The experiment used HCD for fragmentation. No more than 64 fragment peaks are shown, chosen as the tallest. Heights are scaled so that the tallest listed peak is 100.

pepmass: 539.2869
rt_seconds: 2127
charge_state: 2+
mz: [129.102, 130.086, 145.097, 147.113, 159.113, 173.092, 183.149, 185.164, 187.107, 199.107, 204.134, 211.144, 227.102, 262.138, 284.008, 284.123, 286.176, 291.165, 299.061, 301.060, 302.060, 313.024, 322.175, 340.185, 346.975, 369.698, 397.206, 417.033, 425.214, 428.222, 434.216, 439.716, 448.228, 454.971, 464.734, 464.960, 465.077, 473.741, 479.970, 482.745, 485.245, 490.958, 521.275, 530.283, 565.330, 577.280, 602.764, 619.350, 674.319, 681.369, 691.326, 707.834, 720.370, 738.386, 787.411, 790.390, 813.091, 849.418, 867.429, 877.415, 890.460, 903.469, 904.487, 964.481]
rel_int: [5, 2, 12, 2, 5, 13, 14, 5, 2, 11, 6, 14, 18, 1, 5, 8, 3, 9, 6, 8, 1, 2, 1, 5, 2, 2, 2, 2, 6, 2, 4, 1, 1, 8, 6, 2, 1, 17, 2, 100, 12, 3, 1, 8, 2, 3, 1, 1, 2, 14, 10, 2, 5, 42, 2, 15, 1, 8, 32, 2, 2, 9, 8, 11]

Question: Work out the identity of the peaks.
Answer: 147.113 = y1; 204.134 = y2; 291.165 = y3; 428.222 = y4; 485.245 = y5; 681.369 = y7; 738.386 = y8; 369.698 = y8²⁺; 867.429 = y9; 434.216 = y9²⁺; 964.481 = y10; 482.745 = y10²⁺; 211.144 = b2; 340.185 = b3; 397.206 = b4; 787.411 = b8; 129.102 = y1-H2O; 130.086 = y1-NH3; 187.107 = y2-NH3; 720.370 = y8-H2O; 849.418 = y9-H2O; 425.214 = y9-H2O²⁺; 473.741 = y10-H2O²⁺; 322.175 = b3-H2O; 183.149 = a2; 530.283 = prec-H2O²⁺; 199.107 = int PE-CO; 227.102 = int PE; 284.123 = int PEG

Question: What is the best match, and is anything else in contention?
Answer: LPEGPVGHSGK [secure, 99%]

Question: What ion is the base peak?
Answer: What appears at m/z 482.745 is y10²⁺, namely the last 10 residues (PEGPVGHSGK), charge 2+.